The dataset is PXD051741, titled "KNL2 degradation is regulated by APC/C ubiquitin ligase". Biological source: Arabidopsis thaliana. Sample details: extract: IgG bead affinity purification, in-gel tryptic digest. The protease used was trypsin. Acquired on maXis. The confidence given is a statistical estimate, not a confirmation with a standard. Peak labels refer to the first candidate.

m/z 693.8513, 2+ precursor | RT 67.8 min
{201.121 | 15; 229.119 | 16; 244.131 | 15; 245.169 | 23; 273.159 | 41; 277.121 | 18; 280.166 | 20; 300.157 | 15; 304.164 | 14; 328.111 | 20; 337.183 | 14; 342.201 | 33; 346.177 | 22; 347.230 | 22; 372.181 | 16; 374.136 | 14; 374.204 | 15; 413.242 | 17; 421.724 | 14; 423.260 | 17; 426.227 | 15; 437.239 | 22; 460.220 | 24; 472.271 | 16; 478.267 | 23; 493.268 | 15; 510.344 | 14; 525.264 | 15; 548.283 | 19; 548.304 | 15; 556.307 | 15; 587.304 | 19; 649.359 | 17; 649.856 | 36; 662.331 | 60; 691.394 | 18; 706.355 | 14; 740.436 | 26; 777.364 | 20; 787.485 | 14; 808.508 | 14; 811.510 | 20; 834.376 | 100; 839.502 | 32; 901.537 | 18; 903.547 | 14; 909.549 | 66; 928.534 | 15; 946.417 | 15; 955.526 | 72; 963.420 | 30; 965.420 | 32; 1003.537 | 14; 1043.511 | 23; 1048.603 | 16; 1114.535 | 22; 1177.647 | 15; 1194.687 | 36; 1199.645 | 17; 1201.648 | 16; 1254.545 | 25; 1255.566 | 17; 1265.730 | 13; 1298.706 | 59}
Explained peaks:
423.26  y3
1043.51  y8
1114.54  y9
273.16  b2
706.36  b6
Sequences that fit:
* (+26)-VFATFNEELYK | speculative, 35%
* none of these | fair, 65%
Observed mass: 1385.688 Da